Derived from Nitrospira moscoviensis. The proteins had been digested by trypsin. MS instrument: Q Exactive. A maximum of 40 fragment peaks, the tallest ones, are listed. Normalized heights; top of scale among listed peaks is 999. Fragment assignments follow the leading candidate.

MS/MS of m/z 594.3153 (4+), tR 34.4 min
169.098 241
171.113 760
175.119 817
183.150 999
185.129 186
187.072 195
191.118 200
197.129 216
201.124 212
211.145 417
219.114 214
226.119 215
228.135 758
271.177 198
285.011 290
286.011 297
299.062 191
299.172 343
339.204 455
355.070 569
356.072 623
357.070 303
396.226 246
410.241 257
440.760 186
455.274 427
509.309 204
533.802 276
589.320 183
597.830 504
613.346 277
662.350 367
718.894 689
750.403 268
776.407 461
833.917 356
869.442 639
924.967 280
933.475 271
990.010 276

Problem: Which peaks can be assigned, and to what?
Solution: y1 +R 175.119, y7^2+ 440.760, y8^2+ +W 533.802, y9^2+ +Q 597.830, y10^2+ +E 662.350, y11^2+ +L 718.894, y12^2+ +D 776.407, y13^2+ +D 833.917, y14^2+ +A 869.442, y15^2+ +Q 933.475, y16^2+ +L 990.010, b2 +AV 171.113, b3 +G 228.135, b4 +A 299.172, b5 +P 396.226, b6 +L 509.309, y6-NH3 750.403, y9-NH3^2+ 589.320, a4 271.177, int AP 169.098, int PL-CO 183.150, int AD 187.072, int PL 211.145, int GAP 226.119, int PLQ 339.204, int APLQ 410.241

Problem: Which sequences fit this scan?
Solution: AVGAPLQADDLEQWIGELHRR (confident)

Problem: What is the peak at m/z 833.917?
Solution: The signal at m/z 833.917 corresponds to y13^2+, namely the last 13 residues (DDLEQWIGELHRR), charge 2+.

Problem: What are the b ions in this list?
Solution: b2, b3, b4, b5 and b6.